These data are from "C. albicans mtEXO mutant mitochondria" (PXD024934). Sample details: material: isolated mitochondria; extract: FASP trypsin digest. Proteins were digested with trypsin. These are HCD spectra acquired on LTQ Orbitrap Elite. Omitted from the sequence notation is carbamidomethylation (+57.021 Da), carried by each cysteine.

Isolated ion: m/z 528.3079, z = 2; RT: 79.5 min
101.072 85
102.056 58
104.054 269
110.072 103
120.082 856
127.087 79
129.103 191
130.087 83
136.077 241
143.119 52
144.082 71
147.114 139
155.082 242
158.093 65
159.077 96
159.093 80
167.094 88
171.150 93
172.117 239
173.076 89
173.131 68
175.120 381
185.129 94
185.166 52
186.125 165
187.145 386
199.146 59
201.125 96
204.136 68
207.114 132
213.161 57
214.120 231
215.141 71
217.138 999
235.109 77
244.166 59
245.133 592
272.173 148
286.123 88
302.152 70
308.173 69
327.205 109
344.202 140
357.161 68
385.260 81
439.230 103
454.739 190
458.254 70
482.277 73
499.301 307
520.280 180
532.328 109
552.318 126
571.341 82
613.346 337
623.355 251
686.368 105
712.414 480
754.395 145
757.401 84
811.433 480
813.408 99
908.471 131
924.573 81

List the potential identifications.
MLVVNPLNR
Reliability: 99%

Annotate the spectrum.
ion	m/z
y1	175.120
y4	499.301
y5	613.346
y6	712.414
y8	924.573
b2	245.133
b3	344.202
y1-NH3	158.093
y4-NH3	482.277
a2	217.138
M immonium	104.054
Likely interfering peptide: FPGMAITYR, 2+, precursor 528.27. Ions: b3 302.152, y3 439.230, y4 552.318, y5 623.355, y6 754.395, y8 908.471